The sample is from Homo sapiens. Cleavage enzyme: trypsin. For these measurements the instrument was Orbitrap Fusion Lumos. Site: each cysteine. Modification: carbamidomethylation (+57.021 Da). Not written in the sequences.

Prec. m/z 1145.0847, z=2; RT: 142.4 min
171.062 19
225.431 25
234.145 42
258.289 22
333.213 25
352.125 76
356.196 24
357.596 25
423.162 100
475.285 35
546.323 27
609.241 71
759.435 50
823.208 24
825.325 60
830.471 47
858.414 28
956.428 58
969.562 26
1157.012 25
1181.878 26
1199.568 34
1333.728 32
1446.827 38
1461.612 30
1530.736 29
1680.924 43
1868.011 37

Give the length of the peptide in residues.
A total of 22 residues.

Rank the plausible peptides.
(+42.01)-GDHAWSFLKDFLAGGVAAAVSK
How sure: 99%

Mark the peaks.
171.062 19 unassigned
225.431 25 unassigned
234.145 42 y2
258.289 22 unassigned
333.213 25 y3
352.125 76 b3
356.196 24 unassigned
357.596 25 unassigned
423.162 100 b4
475.285 35 y5
546.323 27 y6
609.241 71 b5
759.435 50 y9
823.208 24 unassigned
825.325 60 b7-H2O
830.471 47 y10
858.414 28 unassigned
956.428 58 b8
969.562 26 unassigned
1157.012 25 unassigned
1181.878 26 unassigned
1199.568 34 unassigned
1333.728 32 unassigned
1446.827 38 y15
1461.612 30 unassigned
1530.736 29 b13
1680.924 43 y17
1868.011 37 unassigned

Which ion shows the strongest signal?
Ion b4 is the peak at m/z 423.162: the first 4 residues (GDHA), charge 1+.

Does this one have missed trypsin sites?
The sequence shows 1: after K9.

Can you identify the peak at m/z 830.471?
The peak at m/z 830.471 comes from y10, that is, the last 10 residues (AGGVAAAVSK), charge 1+.